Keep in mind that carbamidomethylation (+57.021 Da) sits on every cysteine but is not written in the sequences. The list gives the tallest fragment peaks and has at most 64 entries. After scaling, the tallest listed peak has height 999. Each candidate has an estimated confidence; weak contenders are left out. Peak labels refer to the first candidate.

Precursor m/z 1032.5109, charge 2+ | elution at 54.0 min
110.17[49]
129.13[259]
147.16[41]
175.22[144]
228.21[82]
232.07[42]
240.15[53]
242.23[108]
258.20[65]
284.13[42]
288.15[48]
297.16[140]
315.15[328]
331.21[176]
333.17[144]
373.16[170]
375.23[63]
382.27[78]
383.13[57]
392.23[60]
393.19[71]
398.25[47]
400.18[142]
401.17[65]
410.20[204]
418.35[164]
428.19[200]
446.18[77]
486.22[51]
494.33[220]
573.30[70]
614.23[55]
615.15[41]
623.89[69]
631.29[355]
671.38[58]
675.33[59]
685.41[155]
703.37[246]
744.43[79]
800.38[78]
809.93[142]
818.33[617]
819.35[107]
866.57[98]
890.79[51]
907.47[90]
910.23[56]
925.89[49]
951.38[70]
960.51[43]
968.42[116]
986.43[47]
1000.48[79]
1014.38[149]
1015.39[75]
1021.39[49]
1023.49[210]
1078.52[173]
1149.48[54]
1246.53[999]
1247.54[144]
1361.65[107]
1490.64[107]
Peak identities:
- 175.22: y1 +R
- 331.21: y3 +GV
- 494.33: y4 +Y
- 631.29: y5 +H
- 744.43: y6 +I
- 907.47: y7 +Y
- 1021.39: y8 +N
- 1078.52: y9 +G
- 1149.48: y10 +A
- 1246.53: y11 +P
- 623.89: y11++
- 1361.65: y12 +D
- 1490.64: y13 +E
- 809.93: y14++ +K
- 866.57: y15++ +L
- 960.51: y17++ +TS
- 333.17: b4
- 446.18: b5 +L
- 703.37: b7 +KE
- 818.33: b8 +D
- 986.43: b10 +PA
- 614.23: y5-NH3
- 228.21: b3-H2O
- 315.15: b4-H2O
- 428.19: b5-H2O
- 685.41: b7-H2O
- 800.38: b8-H2O
- 968.42: b10-H2O
- 418.35: a5
- 675.33: a7
- 1023.49: parent-H2O++
- 110.17: imm. H
- 819.35: b8 13C
- 1247.54: y11 13C
Candidate sequences: {"GSTSLKEDPAGNYIHYGVR": 0.99}
Mods: none
Elemental formula: C90H138N26O30
Calculated monoisotopic mass: 2063.0072 Da
Precursor error: +0.0 ppm
Intensity explained: 70%
Observed mass: 2063.007 Da

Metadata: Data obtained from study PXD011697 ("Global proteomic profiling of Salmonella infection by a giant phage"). The sample comes from Salmonella phage SPN3US. Experimental condition: material: cells; medium: M9CA medium with glucose. The sample was digested using trypsin. Data were collected on Orbitrap Fusion Lumos. Low-resolution MS/MS; allow 0.5 m/z on fragment masses.